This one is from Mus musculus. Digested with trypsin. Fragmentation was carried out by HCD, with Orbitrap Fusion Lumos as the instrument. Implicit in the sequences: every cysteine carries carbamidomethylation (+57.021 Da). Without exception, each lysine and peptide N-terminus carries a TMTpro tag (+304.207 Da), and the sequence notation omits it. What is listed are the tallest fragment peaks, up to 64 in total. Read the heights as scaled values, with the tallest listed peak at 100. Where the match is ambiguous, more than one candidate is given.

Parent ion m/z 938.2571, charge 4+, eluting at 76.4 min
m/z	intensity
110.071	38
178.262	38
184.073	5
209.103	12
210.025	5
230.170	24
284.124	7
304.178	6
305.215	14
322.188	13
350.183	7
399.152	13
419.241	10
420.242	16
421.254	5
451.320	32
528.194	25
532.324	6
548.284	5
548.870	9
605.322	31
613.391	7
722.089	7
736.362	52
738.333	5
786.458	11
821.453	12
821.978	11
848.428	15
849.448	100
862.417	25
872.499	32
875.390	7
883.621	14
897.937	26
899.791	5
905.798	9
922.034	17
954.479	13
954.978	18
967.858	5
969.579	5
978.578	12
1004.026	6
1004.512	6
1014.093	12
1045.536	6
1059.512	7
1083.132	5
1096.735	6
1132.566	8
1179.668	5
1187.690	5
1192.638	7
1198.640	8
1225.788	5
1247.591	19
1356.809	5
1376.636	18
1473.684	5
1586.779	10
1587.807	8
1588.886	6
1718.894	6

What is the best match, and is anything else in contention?
- DGQMLPGEDEPLHALVTANTMENVKK | 99%

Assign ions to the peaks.
451.32 → y1
883.62 → y2
1096.74 → y4
548.87 → y4 2+
1225.79 → y5
613.39 → y5 2+
1356.81 → y6
786.46 → y8 2+
821.98 → y9 2+
872.50 → y10 2+
922.03 → y11 2+
978.58 → y12 2+
1014.09 → y13 2+
722.09 → y14 3+
1187.69 → y16 2+
967.86 → y21 3+
420.24 → b1
605.32 → b3
736.36 → b4
849.45 → b5
1132.57 → b8
1247.59 → b9
1376.64 → b10
1473.68 → b11
1586.78 → b12
862.42 → b13 2+
897.94 → b14 2+
954.48 → b15 2+
969.58 → y12-H2O 2+
1045.54 → b17-H2O 2+
821.45 → a5
209.10 → HA internal
284.12 → PGE internal
322.19 → LHA internal
399.15 → PGED internal
419.24 → PLHA internal
421.25 → HALV internal
528.19 → PGEDE internal
532.32 → PLHAL internal
110.07 → H immonium
305.22 → cleaved tag
954.98 → b15 2+ 13C

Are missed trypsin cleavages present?
n = 1; after K25.

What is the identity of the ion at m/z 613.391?
At m/z 613.391: y5 2+, corresponding to the last 5 residues (ENVKK), charge 2+.

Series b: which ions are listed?
b1, b3, b4, b5, b8, b9, b10, b11, b12, b13, b14 and b15.